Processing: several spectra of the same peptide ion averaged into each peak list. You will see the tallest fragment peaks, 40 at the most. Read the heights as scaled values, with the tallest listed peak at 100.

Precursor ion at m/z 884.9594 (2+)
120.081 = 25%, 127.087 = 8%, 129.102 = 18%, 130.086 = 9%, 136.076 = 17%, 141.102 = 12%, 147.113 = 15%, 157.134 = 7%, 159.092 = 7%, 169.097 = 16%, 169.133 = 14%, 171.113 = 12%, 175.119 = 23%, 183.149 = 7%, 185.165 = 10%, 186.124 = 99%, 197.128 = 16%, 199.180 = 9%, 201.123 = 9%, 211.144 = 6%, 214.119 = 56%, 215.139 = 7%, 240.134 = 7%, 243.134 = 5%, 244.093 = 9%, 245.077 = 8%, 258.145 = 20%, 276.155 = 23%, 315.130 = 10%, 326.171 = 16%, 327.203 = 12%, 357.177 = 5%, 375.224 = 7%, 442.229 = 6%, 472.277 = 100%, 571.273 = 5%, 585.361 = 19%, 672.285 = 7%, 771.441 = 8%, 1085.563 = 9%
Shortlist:
- NVLDELDQAWLPVEK (0.99)
Calculated monoisotopic mass: 1767.9043 Da
Matched intensity: 76%
Residues the ladder does not order: N1-V2, D7-A9
Peak labels:
ion	m/z
y4	472.277
a2	186.124
b2	214.119
y2	276.155
y2-H2O	258.145
y5	585.361
y1-H2O	129.102
PV internal	197.128
PVE internal	326.171
y1	147.113
PV-CO internal	169.133
b3	327.203
DQA internal	315.130
y9	1085.563
y1-NH3	130.086
DQ internal	244.093
y6	771.441
DE internal	245.077
W immonium	159.092
EL-CO internal	215.139
y3	375.224
LP-CO internal	183.149
LP internal	211.144
b4	442.229
b5	571.273
EL internal	243.134
LDQ internal	357.177

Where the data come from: Derived from Escherichia coli. MS/MS fragmentation: HCD.